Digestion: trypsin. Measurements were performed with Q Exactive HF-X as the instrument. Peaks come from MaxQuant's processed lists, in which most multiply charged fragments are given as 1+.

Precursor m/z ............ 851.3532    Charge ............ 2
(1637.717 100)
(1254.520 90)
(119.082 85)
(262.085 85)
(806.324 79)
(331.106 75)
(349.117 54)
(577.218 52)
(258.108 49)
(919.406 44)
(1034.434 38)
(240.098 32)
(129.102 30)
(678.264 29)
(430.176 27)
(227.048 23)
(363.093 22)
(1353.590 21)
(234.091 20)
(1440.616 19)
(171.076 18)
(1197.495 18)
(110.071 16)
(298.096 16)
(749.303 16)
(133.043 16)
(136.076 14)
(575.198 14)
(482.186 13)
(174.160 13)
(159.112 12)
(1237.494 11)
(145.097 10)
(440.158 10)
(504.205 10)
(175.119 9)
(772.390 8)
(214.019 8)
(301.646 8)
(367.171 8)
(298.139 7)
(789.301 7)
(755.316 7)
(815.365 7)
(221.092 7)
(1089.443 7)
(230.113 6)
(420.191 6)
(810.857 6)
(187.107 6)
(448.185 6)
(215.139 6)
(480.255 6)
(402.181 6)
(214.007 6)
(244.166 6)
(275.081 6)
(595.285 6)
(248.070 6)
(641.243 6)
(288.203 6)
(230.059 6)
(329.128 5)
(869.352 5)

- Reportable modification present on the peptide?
  Yes, carbamidomethylation on C2 and carbamidomethylation on C13.

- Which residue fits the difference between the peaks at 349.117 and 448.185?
  The gap amounts to 99.068; the matching residue is valine (V) at residue mass 99.068.

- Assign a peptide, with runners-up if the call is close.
  TC[+57.0215]SVGYDIGATHC[+57.0215]NF
Est. probability: 0.99

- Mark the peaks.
  110.071: imm. H; 133.043: imm. C(cam); 136.076: imm. Y; 159.112: int. SV-CO; 187.107: int. SV; 221.092: int. GY; 230.059: int. C[+57.0215]S-H2O; 230.113: int. GAT; 234.091: a(2); 248.070: int. C[+57.0215]S; 262.085: b(2); 275.081: int. C[+57.0215]N; 298.096: int. HC[+57.0215]; 331.106: b(3)-H2O; 349.117: b(3); 367.171: int. GATH; 420.191: a(4); 430.176: b(4)-H2O; 440.158: y(3); 448.185: b(4); 577.218: y(4); 678.264: y(5); 749.303: y(6); 789.301: y(7)-NH3; 806.324: y(7); 919.406: y(8); 1034.434: y(9); 1197.495: y(10); 1237.494: y(11)-NH3; 1254.520: y(11); 1353.590: y(12); 1440.616: y(13)

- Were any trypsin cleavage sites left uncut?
  Missed cleavages: none.

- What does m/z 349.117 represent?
  Ion: b(3). m/z: 349.117. Corresponds to the first 3 residues (TCS), charge 1+.

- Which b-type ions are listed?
  b2, b3 and b4.

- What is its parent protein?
  Adipocyte enhancer-binding protein 1 isoform X1 (aebp1.S, A0A1L8GRV7), residues 1025 to 1039; the same sequence is also encoded elsewhere (other genes: 1).